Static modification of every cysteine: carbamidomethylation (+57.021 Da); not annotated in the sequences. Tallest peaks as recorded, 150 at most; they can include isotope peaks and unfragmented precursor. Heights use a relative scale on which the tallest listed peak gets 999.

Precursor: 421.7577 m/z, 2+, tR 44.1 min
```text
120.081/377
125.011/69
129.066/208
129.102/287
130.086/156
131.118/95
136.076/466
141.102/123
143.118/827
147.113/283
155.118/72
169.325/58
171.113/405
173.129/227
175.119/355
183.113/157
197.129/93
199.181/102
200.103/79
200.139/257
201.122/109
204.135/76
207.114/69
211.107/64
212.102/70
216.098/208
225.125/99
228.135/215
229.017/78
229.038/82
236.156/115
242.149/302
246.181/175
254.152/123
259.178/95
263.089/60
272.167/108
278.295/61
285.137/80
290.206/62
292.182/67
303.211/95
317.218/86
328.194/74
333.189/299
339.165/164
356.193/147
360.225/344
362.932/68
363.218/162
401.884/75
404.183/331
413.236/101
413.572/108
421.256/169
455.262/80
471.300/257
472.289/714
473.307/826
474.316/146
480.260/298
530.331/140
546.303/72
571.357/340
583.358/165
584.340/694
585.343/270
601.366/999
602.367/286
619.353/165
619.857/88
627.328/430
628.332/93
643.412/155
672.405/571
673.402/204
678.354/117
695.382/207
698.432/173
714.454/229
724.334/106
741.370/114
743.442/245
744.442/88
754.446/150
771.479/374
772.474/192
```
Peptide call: AGLQLNVK (prob. 99%)
Modified residues: none | Monoisotopic mass: 841.5022 Da | Matched intensity: 32% | Bond coverage: 7 of 7
Labelled peaks: 129.066 [b2] | 129.102 [y1-18] | 130.086 [y1-17] | 147.113 [y1] | 242.149 [b3] | 246.181 [y2] | 356.193 [internal QLN] | 360.225 [y3] | 455.262 [internal QLNV] | 473.307 [y4] | 584.340 [y5-17] | 585.343 [y5-17 13C] | 601.366 [y5] | 602.367 [y5 13C] | 714.454 [y6] | 754.446 [y7-17] | 771.479 [y7]
Probable second peptide in the scan: TNFFGTR (2+), giving 175.119 [y1] | 216.098 [b2] | 333.189 [y3] | 480.260 [y4] | 627.328 [y5] | 741.370 [y6]

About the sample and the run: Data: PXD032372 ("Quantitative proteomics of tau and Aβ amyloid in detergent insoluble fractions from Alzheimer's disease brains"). The sample is from Homo sapiens. Conditions of this sample: material: frontal cortex; clinical group: Alzheimer's disease. The protease here was trypsin. The fragmentation method was HCD, and the measurements were made on Orbitrap Eclipse.